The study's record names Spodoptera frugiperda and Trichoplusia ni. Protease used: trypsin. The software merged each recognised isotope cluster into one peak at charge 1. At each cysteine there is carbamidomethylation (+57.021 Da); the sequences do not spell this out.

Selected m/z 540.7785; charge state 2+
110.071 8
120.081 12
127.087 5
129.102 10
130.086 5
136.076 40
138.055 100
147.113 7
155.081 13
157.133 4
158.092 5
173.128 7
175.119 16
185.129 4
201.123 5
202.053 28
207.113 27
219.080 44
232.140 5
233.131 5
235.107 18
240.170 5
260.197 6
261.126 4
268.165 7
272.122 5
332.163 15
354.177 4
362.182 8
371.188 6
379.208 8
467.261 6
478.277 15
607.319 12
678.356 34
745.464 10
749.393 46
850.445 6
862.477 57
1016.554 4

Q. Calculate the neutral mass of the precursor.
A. A neutral mass of 1079.542 Da follows from (m/z − 1.00728) × 2.

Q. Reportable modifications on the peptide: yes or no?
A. Yes: oxidation on M2.

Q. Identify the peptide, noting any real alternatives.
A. AM[+15.9949]LAAEVFGR (near certain)

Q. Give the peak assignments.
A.
immonium F	120.081
b2-CH4SO	155.081
int LA-CO	157.133
y1-NH3	158.092
y1	175.119
int LA	185.129
b2	219.080
y2	232.140
int M[+15.9949]L-CO	233.131
int M[+15.9949]L	261.126
b3-CH4SO	268.165
int AAE	272.122
b3	332.163
y3-NH3	362.182
y3	379.208
y4	478.277
y5	607.319
y6	678.356
y7	749.393
y8	862.477

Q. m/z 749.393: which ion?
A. The peak at m/z 749.393 is the ion y7, which here means the last 7 residues (AAEVFGR), charge 1+.

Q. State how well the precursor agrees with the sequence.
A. theoretical_mz=540.7790; error=-0.8 ppm.

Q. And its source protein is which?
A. G protein-coupled receptor kinase (LOC118270229, A0A9R0DUP7, Spodoptera frugiperda), residues 104 to 113.

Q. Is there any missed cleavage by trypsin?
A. No.